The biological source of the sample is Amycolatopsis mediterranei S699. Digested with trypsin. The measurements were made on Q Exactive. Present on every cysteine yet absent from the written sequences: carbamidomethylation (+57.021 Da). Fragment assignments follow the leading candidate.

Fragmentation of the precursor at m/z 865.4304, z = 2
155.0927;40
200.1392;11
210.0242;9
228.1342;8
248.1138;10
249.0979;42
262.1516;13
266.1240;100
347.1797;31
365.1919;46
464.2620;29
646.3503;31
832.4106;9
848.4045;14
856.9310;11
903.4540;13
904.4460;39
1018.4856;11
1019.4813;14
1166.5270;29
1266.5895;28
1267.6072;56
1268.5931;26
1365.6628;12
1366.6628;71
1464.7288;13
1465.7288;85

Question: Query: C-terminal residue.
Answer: That is arginine (R).

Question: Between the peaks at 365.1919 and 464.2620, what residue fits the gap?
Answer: Measured gap 99.0701 versus residue mass 99.0684: a match to valine (V).

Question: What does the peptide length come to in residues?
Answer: Its length is 16 residues.

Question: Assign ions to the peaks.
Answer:
262.1516 → y2
646.3503 → y6
832.4106 → y8
903.4540 → y9
1018.4856 → y10
1266.5895 → y12
1365.6628 → y13
1464.7288 → y14
266.1240 → b2
365.1919 → b3
464.2620 → b4
248.1138 → b2-H2O
249.0979 → b2-NH3
347.1797 → b3-H2O
200.1392 → int(QV-CO)
228.1342 → int(QV)
1019.4813 → y10 13C

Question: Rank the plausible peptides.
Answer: HQVVTFDAADLAAESR
Probability correct: 0.99
Other contenders: none

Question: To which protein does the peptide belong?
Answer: VOC domain-containing protein (RAM_32435, A0A9R0P2B2), residues 5 to 20.

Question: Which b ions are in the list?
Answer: b2, b3 and b4.